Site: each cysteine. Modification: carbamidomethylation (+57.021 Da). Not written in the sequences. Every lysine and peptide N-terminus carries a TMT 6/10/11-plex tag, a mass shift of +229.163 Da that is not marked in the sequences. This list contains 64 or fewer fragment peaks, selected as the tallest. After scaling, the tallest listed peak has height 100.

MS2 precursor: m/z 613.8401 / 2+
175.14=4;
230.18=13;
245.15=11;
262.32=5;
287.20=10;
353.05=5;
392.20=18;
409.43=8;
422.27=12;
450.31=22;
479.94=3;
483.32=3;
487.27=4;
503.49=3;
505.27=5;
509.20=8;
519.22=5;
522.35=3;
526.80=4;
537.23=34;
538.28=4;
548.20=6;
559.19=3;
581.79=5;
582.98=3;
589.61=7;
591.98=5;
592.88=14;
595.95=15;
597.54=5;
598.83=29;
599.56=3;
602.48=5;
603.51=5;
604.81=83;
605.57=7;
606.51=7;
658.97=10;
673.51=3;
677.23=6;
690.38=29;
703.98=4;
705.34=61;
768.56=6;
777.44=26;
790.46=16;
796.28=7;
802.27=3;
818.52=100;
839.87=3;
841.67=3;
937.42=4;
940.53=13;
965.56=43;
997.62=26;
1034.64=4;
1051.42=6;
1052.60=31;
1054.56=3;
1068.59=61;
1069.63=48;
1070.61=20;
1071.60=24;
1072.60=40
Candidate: GYSPALFSR (very strong)
Calculated monoisotopic mass: 1225.6658 Da
Intensity explained: 55%
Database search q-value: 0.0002
Source protein: alpha-1,6-mannosyl-glycoprotein 6-beta-N-acetylglucosaminyltransferase (PAPYR_1100, A0ABQ8UUD4)
Protein's organism: Paratrimastix pyriformis
Neutral mass: 1225.666 Da
Peak annotations:
  175.14 y1
  245.15 y2-NH3
  262.32 y2
  287.20 b1
  392.20 y3-NH3
  409.43 y3
  422.27 a2
  450.31 b2
  505.27 y4-NH3
  519.22 b3-H2O
  522.35 y4
  537.23 b3
  538.28 b3 13C
  604.81 parent-H2O^2
  690.38 y6
  705.34 b5
  777.44 y7
  790.46 a6
  818.52 b6
  940.53 y8
  965.56 b7
  1034.64 b8-H2O
  1052.60 b8

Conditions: Sample organism: Paratrimastix pyriformis. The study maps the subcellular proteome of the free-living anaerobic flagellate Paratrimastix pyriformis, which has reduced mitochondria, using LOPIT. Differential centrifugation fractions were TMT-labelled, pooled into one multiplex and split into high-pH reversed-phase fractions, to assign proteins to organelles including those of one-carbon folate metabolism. Experimental condition: material: cells; tmt channels: differential centrifugation subcellular fractions (LOPIT). Proteolytic enzyme: trypsin. The measurements used Orbitrap Fusion as the mass spectrometer and CID for fragmentation. The fragment scans are low resolution (about ±0.5 m/z).